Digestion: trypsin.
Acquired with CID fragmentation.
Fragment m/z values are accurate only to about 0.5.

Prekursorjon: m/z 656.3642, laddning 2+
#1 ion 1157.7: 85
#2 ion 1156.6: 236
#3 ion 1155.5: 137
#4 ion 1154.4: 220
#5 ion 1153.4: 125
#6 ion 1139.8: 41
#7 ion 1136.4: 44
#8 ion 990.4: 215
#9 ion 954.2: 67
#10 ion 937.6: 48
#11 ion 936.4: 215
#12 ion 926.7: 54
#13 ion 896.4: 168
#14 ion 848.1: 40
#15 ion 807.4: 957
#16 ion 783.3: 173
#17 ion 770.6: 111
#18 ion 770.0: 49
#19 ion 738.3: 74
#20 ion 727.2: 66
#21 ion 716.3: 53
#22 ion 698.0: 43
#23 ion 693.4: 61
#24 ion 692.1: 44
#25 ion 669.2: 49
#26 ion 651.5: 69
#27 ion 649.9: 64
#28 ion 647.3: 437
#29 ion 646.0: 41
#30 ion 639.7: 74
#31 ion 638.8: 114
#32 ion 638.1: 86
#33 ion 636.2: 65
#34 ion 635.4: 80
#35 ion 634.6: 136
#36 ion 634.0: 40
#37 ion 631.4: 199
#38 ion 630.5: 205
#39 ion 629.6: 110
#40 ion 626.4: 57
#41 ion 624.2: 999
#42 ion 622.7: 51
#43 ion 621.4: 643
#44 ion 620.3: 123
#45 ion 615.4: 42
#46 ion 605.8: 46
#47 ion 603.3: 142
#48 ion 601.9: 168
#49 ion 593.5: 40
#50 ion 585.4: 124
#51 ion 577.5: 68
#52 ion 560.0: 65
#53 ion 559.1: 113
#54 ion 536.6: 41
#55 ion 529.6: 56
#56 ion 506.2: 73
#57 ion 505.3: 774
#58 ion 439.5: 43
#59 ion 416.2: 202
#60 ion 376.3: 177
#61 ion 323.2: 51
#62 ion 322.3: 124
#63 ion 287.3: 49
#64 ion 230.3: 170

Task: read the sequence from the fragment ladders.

The precursor is at m/z 656.3642, its charge is 2+, and its neutral mass is 1310.714 Da.

In the y series, reading runs from the C-terminus and begins at water plus a proton (19.018):
y1 376.3: +357.3 = K(+229.16)
y2 505.3: +129.0 = E
y3 620.3: +115.0 = D
y4 783.3: +163.0 = Y
y5 896.4: +113.1 = L/I
Difference between MH+ and the last y ion: 415.3 = a mass that would fit W, or A + D, or E + G, or S + V, after taking off the terminal +229.16

Starting from a proton (1.007), the b series reads from the N-terminus:
b1 287.3: +286.3 = G with the terminal +229.16
b2 416.2: +128.9 = E
b 807.4: +391.2 = residues not identified by this step
b 936.4: +129.0 = E
Spacing between the final b ion and MH+ minus water: 357.3 = K(+229.16)

Result: [TMT6plex]-GELYDEK[TMT6plex], 1310.712 Da (calculated). Telling L from I takes more than these masses.

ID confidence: 99%
Assignments: [(376.3, "y1"), (505.3, "y2"), (620.3, "y3"), (783.3, "y4"), (896.4, "y5"), (287.3, "b1"), (416.2, "b2"), (807.4, "b5"), (936.4, "b6"), (603.3, "y3-NH3"), (647.3, "prec-H2O^2+"), (506.2, "y2 13C")]